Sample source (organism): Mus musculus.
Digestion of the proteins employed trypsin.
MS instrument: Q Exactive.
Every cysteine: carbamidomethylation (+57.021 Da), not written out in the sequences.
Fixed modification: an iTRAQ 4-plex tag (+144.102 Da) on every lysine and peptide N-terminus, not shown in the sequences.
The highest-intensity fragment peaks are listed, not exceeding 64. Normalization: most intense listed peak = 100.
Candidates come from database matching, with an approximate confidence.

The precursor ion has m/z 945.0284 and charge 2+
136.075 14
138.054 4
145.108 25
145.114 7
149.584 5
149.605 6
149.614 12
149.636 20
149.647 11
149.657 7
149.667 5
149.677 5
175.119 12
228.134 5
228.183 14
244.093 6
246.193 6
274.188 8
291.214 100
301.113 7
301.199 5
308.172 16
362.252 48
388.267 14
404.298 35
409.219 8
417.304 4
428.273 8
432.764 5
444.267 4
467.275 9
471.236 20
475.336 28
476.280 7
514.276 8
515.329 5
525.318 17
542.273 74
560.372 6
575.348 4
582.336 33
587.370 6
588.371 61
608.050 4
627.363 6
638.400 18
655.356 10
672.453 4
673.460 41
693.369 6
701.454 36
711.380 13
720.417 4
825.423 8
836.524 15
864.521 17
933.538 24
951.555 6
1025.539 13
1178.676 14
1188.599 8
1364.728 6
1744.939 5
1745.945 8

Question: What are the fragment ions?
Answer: y1 (291.21), y2 (362.25), y3 (525.32), y4 (582.34), y5 (711.38), y6 (825.42), y8 (1025.54), y9 (1188.60), b1 (417.30), b3 (588.37), b4 (701.45), b5 (864.52), b6 (951.56), b6++ (476.28), b8 (1178.68), b10 (1364.73), y1-NH3 (274.19), y5-H2O (693.37), b6-H2O (933.54), b6-H2O++ (467.28), a3 (560.37), a4 (673.46), a5 (836.52), internal NI (228.13), internal NE (244.09), internal NEG (301.11), imm Y (136.08), whole tag (145.11)

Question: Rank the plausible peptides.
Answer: KGNIYSLNEGYAK, firm

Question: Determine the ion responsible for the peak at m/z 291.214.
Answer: Identity of m/z 291.214: y1 - the last residue (K), charge 1+.

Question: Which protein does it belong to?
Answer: Fructose-1,6-bisphosphatase 1 (Fbp1, Q9QXD6), residues 206 to 218; number of other genes with the same peptide: 1.